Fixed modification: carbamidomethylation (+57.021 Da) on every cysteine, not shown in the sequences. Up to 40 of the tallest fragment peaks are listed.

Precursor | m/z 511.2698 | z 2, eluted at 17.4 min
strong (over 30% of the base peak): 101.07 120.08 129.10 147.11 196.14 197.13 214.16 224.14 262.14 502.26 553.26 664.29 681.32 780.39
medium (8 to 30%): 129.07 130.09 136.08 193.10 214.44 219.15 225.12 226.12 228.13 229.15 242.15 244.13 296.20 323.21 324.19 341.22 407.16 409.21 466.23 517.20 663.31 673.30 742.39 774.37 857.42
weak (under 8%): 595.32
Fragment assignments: 553.26 [y5]; 780.39 [y7]; 664.29 [y6-17]; 502.26 [prec-18^2+]; 214.16 [a2]; 681.32 [y6]; 147.11 [y1]; 129.10 [y1-18]; 224.14 [b2-18]; 120.08 [imm F]; 262.14 [y2]; 101.07 [a1]; 466.23 [y4]; 130.09 [y1-17]; 242.15 [b2]; 857.42 [b8-18]; 663.31 [y6-18]; 228.13 [int. VQ]; 323.21 [b3-18]; 225.12 [b2-17]; 324.19 [b3-17]; 409.21 [y3]; 341.22 [b3]; 742.39 [b7-18]; 244.13 [y2-18]; 407.16 [int. SGFD]; 595.32 [b6-18]
Call: QLVQSGFDK, almost certain, 99%
PTMs: none | Molecular formula: C45H72N12O15 | Calculated monoisotopic mass: 1020.5240 Da | Error: +1.0 ppm | Bonds covered: 7 of 8 | Neutral mass: 1020.525 Da | Termini: one end was not made by the enzyme

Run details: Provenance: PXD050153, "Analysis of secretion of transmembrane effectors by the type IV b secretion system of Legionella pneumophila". Source species: Legionella pneumophila. Peptides were produced with trypsin as the protease. Measured on Q Exactive (HCD).